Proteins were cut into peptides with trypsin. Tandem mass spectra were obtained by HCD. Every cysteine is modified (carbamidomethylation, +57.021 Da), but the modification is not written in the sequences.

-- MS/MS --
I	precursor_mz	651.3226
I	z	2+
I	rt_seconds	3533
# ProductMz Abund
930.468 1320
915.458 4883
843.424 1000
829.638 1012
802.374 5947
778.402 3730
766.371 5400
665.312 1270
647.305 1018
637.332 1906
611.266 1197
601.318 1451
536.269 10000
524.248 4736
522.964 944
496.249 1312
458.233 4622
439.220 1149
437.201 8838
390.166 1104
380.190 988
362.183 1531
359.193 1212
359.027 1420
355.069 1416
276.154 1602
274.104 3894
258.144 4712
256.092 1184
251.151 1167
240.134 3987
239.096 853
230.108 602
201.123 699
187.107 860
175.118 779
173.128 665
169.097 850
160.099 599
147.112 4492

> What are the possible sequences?
ASDIHIEPYEK (99%)

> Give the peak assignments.
147.112 y1; 251.151 int. IH; 256.092 b3-H2O; 258.144 y2-H2O; 274.104 b3; 276.154 y2; 362.183 int. HIE-H2O; 380.190 int. HIE; 390.166 int. EPY; 439.220 y3; 458.233 y7²⁺; 496.249 a5; 524.248 b5; 536.269 y4; 637.332 b6; 647.305 y5-H2O; 665.312 y5; 766.371 b7; 778.402 y6; 915.458 y7